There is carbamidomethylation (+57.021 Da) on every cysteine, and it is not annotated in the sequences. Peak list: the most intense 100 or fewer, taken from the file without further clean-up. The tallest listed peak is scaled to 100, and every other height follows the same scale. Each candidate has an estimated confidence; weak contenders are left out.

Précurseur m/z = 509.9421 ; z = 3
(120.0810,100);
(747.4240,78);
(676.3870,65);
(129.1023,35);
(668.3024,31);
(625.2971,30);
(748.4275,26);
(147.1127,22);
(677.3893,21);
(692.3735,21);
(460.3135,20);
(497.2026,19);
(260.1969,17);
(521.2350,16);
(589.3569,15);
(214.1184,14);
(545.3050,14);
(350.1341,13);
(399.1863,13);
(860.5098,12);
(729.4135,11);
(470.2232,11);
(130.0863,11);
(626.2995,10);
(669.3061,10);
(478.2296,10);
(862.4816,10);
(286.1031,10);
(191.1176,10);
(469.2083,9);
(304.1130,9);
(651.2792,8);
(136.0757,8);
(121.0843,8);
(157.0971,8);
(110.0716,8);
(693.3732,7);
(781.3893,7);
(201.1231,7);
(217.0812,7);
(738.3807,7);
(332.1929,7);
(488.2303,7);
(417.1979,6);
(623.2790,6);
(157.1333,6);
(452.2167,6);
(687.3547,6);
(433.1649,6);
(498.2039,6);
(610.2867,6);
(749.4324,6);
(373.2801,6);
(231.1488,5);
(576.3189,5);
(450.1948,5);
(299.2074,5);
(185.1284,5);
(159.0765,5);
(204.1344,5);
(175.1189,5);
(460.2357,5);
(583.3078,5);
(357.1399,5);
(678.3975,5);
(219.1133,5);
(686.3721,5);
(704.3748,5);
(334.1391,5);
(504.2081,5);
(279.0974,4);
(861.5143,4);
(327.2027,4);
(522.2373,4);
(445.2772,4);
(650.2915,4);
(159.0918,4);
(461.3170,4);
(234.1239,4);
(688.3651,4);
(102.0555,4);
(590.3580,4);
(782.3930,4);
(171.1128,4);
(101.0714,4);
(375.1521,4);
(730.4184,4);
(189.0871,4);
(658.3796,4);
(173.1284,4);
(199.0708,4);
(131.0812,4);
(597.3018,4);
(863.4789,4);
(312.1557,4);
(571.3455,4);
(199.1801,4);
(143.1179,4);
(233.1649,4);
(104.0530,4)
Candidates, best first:
- [+43.0058]-KYDAFLASESLIK - 99%
Molecular formula: C70H110N16O22
Calculated monoisotopic mass: 1526.7981 Da
Bond coverage: 10 of 12
Species: Homo sapiens
Observed mass: 1526.804 Da
Order not shown by the fragments: K1-D3
Identified fragments: 102.06 [Imm-E]; 120.08 [Imm-F]; 121.08 [Imm-F isotope]; 129.10 [y1-H2O]; 130.09 [y1-NH3]; 131.08 [internal AS-CO]; 136.08 [Imm-Y]; 147.11 [y1]; 157.13 [internal LA-CO]; 159.08 [internal AS]; 173.13 [internal SL-CO]; 185.13 [internal LA]; 189.09 [internal SE-CO]; 191.12 [internal AF-CO]; 199.07 [internal SE-H2O]; 201.12 [internal SL]; 217.08 [internal SE]; 219.11 [internal AF]; 260.20 [y2]; 279.10 [internal YD]; 286.10 [internal SES-H2O]; 304.11 [internal SES]; 334.14 [internal DAF]; 350.13 [internal YDA]; 373.28 [y3]; 375.15 [internal ASES]; 417.20 [internal SESL]; 450.19 [b3]; 460.31 [y4]; 461.32 [y4 isotope]; 497.20 [internal YDAF]; 498.20 [internal YDAF isotope]; 504.21 [b4-NH3]; 521.24 [b4]; 522.24 [b4 isotope]; 571.35 [y5-H2O]; 589.36 [y5]; 590.36 [y5 isotope]; 650.29 [b5-H2O]; 651.28 [b5-NH3]; 658.38 [y6-H2O]; 668.30 [b5]; 669.31 [b5 isotope]; 676.39 [y6]; 677.39 [y6 isotope]; 678.40 [y6 2nd isotope]; 729.41 [y7-H2O]; 730.42 [y7-H2O isotope]; 747.42 [y7]; 748.43 [y7 isotope]; 749.43 [y7 2nd isotope]; 781.39 [b6]; 782.39 [b6 isotope]; 860.51 [y8]; 861.51 [y8 isotope]

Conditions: The biological source of the sample is Homo sapiens. Recorded for this sample: material: cell line; strain: KURAMOCHI. Digest: trypsin. MS2 fragmentation method: HCD.